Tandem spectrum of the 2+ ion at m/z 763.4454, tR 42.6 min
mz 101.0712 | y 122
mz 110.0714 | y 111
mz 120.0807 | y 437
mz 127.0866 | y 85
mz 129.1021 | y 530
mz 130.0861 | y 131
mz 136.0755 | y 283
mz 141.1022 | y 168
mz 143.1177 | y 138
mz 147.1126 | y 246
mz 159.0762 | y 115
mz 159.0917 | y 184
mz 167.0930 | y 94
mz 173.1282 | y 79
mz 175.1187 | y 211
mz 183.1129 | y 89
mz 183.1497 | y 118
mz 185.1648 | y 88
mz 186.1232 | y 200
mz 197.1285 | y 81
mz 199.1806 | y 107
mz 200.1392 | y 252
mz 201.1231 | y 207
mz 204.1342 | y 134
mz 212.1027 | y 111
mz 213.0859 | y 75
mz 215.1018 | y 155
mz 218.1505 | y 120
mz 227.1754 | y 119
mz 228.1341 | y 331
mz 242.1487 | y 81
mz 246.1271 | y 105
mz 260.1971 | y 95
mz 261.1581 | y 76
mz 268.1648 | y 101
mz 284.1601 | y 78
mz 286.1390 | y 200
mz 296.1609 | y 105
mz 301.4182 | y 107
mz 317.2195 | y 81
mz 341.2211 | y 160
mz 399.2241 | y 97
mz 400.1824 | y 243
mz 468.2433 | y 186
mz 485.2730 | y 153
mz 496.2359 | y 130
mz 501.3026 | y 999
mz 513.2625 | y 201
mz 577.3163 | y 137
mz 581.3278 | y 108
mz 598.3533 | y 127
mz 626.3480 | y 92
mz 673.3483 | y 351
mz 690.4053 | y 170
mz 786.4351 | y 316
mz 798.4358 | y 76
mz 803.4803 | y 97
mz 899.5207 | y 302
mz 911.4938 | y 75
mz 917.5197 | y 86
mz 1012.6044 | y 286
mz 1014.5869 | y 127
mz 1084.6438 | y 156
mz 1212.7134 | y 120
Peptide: [Acetyl]-ATVKDQLIQNLLK (prob. 90%)
Calculated monoisotopic mass: 1524.8875 Da
Precursor mass error: -7.4 ppm
Share of listed intensity explained: 20%
Bonds covered: 7 of 12
Source protein: L-lactate dehydrogenase (LDHA, A0A9L0S7B8)
Protein's organism: Equus caballus
Neutral mass: 1524.876 Da
Residues the ladder does not order: A1-T2, D5-L7, I8-N10
Annotated peaks:
mz 101.0712 | y 122 | ion imm. Q
mz 110.0714 | y 111 | ion unassigned
mz 120.0807 | y 437 | ion unassigned
mz 127.0866 | y 85 | ion unassigned
mz 129.1021 | y 530 | ion y1-H2O
mz 130.0861 | y 131 | ion y1-NH3
mz 136.0755 | y 283 | ion unassigned
mz 141.1022 | y 168 | ion unassigned
mz 143.1177 | y 138 | ion unassigned
mz 147.1126 | y 246 | ion y1
mz 159.0762 | y 115 | ion unassigned
mz 159.0917 | y 184 | ion unassigned
mz 167.0930 | y 94 | ion unassigned
mz 173.1282 | y 79 | ion unassigned
mz 175.1187 | y 211 | ion unassigned
mz 183.1129 | y 89 | ion unassigned
mz 183.1497 | y 118 | ion unassigned
mz 185.1648 | y 88 | ion unassigned
mz 186.1232 | y 200 | ion unassigned
mz 197.1285 | y 81 | ion unassigned
mz 199.1806 | y 107 | ion unassigned
mz 200.1392 | y 252 | ion unassigned
mz 201.1231 | y 207 | ion unassigned
mz 204.1342 | y 134 | ion unassigned
mz 212.1027 | y 111 | ion unassigned
mz 213.0859 | y 75 | ion unassigned
mz 215.1018 | y 155 | ion b2
mz 218.1505 | y 120 | ion unassigned
mz 227.1754 | y 119 | ion unassigned
mz 228.1341 | y 331 | ion unassigned
mz 242.1487 | y 81 | ion unassigned
mz 246.1271 | y 105 | ion unassigned
mz 260.1971 | y 95 | ion y2
mz 261.1581 | y 76 | ion unassigned
mz 268.1648 | y 101 | ion unassigned
mz 284.1601 | y 78 | ion unassigned
mz 286.1390 | y 200 | ion unassigned
mz 296.1609 | y 105 | ion b3-H2O
mz 301.4182 | y 107 | ion unassigned
mz 317.2195 | y 81 | ion unassigned
mz 341.2211 | y 160 | ion unassigned
mz 399.2241 | y 97 | ion unassigned
mz 400.1824 | y 243 | ion unassigned
mz 468.2433 | y 186 | ion unassigned
mz 485.2730 | y 153 | ion unassigned
mz 496.2359 | y 130 | ion unassigned
mz 501.3026 | y 999 | ion unassigned
mz 513.2625 | y 201 | ion unassigned
mz 577.3163 | y 137 | ion b10++
mz 581.3278 | y 108 | ion unassigned
mz 598.3533 | y 127 | ion y5-NH3
mz 626.3480 | y 92 | ion unassigned
mz 673.3483 | y 351 | ion unassigned
mz 690.4053 | y 170 | ion b12++
mz 786.4351 | y 316 | ion unassigned
mz 798.4358 | y 76 | ion b7
mz 803.4803 | y 97 | ion unassigned
mz 899.5207 | y 302 | ion unassigned
mz 911.4938 | y 75 | ion unassigned
mz 917.5197 | y 86 | ion unassigned
mz 1012.6044 | y 286 | ion unassigned
mz 1014.5869 | y 127 | ion unassigned
mz 1084.6438 | y 156 | ion y9
mz 1212.7134 | y 120 | ion y10

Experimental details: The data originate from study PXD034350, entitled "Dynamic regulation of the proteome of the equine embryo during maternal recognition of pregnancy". Sample source (organism): Equus caballus. Experimental condition: material: embryo (conceptus). The digesting enzyme was trypsin. Instrument and fragmentation method: Q Exactive HF, HCD.